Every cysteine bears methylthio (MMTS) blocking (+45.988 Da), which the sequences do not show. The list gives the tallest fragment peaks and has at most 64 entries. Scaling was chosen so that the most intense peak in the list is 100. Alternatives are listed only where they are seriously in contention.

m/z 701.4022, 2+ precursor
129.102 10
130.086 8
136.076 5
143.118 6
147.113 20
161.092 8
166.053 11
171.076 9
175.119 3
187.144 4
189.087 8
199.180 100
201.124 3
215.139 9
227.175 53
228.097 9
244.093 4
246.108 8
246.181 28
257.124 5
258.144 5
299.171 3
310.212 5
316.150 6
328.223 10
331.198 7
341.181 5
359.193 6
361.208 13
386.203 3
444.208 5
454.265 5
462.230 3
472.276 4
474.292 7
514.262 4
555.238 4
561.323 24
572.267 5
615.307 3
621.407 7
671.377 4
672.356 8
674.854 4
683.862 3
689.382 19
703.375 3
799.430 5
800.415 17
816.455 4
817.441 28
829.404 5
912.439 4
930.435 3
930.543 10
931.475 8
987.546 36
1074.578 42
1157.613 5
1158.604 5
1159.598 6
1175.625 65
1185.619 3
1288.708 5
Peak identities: y1 147.113, y2 246.181, y3 361.208, y4 474.292, y5 561.323, y6 689.382, y7 817.441, y9 987.546, y10 1074.578, y11 1175.625, y12 1288.708, b2 227.175, b3 328.223, b5 472.276, y1-18 129.102, y1-17 130.086, y6-18 671.377, y6-17 672.356, y7-18 799.430, y7-17 800.415, y11-18 1157.613, y11-17 1158.604, b3-18 310.212, b5-18 454.265, a2 199.180, TS-28 internal 161.092, TS-18 internal 171.076, LT-28 internal 187.144, TS internal 189.087, SL internal 201.124, LT internal 215.139, TSG-18 internal 228.097, TSG internal 246.108, QQ internal 257.124, SGL internal 258.144, GLQ internal 299.171, SLD internal 316.150, LTSG internal 359.193, SGLQ internal 386.203, QSLD internal 444.208, y11-17 M+1 1159.598
Call: LLTSGLQQSLDVK (99%)
Intensity explained: 85%
Protein's organism: Marchantia polymorpha
Measured neutral mass: 1400.790 Da
Order not fixed by the main ion series: none

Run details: The biological material was derived from Marchantia polymorpha. For digestion, trypsin was used. Run on Orbitrap Exploris 480, fragmented with HCD.